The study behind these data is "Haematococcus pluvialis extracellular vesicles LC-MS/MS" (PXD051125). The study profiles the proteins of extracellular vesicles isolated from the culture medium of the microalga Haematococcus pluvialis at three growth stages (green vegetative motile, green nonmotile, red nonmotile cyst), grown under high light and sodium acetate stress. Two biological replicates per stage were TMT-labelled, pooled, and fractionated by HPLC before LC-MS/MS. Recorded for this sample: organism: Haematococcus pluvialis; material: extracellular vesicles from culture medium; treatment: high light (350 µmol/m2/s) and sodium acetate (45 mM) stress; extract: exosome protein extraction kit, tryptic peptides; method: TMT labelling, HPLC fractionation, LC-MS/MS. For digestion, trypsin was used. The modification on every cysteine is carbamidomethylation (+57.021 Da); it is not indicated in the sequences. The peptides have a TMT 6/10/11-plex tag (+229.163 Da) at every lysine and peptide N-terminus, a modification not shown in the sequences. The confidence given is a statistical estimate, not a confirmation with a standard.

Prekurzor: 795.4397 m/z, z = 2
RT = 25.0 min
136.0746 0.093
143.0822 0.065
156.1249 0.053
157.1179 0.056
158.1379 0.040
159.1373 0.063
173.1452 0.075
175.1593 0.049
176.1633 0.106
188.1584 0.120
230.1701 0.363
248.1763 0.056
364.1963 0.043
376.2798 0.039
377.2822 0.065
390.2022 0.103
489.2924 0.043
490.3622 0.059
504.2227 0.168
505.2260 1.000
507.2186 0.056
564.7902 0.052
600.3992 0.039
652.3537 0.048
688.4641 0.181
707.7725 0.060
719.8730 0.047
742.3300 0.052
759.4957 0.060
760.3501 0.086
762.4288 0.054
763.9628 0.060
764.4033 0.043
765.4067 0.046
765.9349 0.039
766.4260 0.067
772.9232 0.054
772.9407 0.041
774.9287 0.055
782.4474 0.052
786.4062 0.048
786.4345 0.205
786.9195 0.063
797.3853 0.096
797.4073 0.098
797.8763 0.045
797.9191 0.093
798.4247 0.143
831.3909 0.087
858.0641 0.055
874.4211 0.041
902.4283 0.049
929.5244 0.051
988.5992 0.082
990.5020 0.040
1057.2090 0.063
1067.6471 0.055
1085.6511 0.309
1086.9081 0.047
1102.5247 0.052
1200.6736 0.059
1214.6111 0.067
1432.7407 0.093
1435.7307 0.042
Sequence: CDPGTAAAQLK, 0.99
Elemental formula: C62[13C]8H118N16[15N]2O21S | Precursor mass error: -0.0 ppm | Share of listed intensity explained: 51% | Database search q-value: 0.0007 | Source protein: Uncharacterized protein (HaLaN_22017, A0A699ZN54)
Assignments: internal-AA at 143.0822, intact tag at 230.1701, y1 at 376.2798, b1 at 390.2022, b2 at 505.2260, y3-NH3 at 600.3992, y4 at 688.4641, b5-H2O at 742.3300, y5 at 759.4957, b5 at 760.3501, parent-H2O++ at 786.4345, parent-NH3++ at 786.9195, b6 at 831.3909, b7 at 902.4283, y8 at 988.5992, y9-H2O at 1067.6471, y9 at 1085.6511, y10 at 1200.6736, b10 at 1214.6111